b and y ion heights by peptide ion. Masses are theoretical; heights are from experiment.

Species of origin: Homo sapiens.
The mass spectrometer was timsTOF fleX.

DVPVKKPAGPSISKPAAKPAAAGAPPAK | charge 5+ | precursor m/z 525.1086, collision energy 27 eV
412.255 : 100.0 <y4>
609.354 : 76.4 <y14²⁺>
978.057 : 65.1 <y22²⁺>
489.790 : 59.0 <y11²⁺>
850.478 : 56.4 <y10>
892.525 : 55.4 <b9>
525.309 : 54.3 <y12²⁺>
540.314 : 54.3 <y6>
315.203 : 51.3 <y3>
682.388 : 50.2 <y8>
753.425 : 49.7 <y9>
751.440 : 48.7 <b15²⁺>
312.155 : 47.2 <b3>
215.103 : 41.5 <b2>
929.531 : 41.0 <y21²⁺>
1049.610 : 38.5 <y12>
560.827 : 37.9 <y13²⁺>
425.743 : 35.9 <y10²⁺>
716.917 : 35.9 <y16²⁺>
1105.636 : 35.4 <b24²⁺>
673.401 : 32.8 <y15²⁺>
816.975 : 31.8 <y18²⁺>
1076.610 : 31.8 <b11>
495.293 : 29.7 <b10²⁺>
483.293 : 28.2 <y5>
822.478 : 28.2 <b17²⁺>
667.414 : 27.7 <b6>
611.351 : 27.2 <y7>
773.459 : 26.7 <y17²⁺>
978.573 : 26.7 <y11>
306.179 : 20.0 <y7²⁺>
894.012 : 11.3 <y20²⁺>

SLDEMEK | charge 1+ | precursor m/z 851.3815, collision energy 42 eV
316.150 : 100.0 <b3>
407.196 : 84.2 <y3>
651.265 : 58.2 <y5>
536.238 : 49.3 <y4>
576.233 : 25.3 <b5>

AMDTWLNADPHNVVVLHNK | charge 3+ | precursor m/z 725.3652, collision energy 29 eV
636.346 : 100.0 <y11²⁺>
605.239 : 63.1 <b5>
785.428 : 63.1 <y14²⁺>
928.992 : 60.8 <y16²⁺>
986.505 : 60.3 <y17²⁺>
671.865 : 47.9 <y12²⁺>
1018.430 : 46.8 <b9>
878.468 : 45.0 <y15²⁺>
728.886 : 43.3 <y13²⁺>
626.774 : 42.7 <b11²⁺>
922.547 : 39.2 <y8>
709.436 : 38.0 <y6>
903.403 : 34.5 <b8>
261.156 : 32.2 <y2>
578.833 : 30.4 <y10²⁺>
888.941 : 30.4 <b16²⁺>
511.299 : 23.4 <y4>
718.323 : 18.1 <b6>
419.159 : 12.9 <b4>

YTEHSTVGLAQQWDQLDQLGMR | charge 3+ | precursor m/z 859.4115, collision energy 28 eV
658.318 : 100.0 <b12²⁺>
832.435 : 82.7 <y7>
631.303 : 81.8 <y10²⁺>
979.991 : 81.8 <y17²⁺>
988.473 : 79.1 <b9>
480.750 : 78.2 <y8²⁺>
872.900 : 76.4 <b15²⁺>
1136.037 : 68.2 <b20²⁺>
818.368 : 62.7 <b7>
751.357 : 60.9 <b13²⁺>
1075.520 : 60.0 <y9>
879.933 : 57.3 <y15²⁺>
363.181 : 54.5 <y3>
929.442 : 50.9 <b16²⁺>
604.324 : 50.0 <y5>
476.265 : 46.4 <y4>
1187.569 : 45.5 <b11>
1050.985 : 44.6 <b18²⁺>
1059.510 : 44.6 <b10>
960.493 : 40.9 <y8>
929.467 : 40.0 <y16²⁺>
719.350 : 30.0 <y6>
986.955 : 25.5 <b17²⁺>
1261.599 : 8.2 <y10>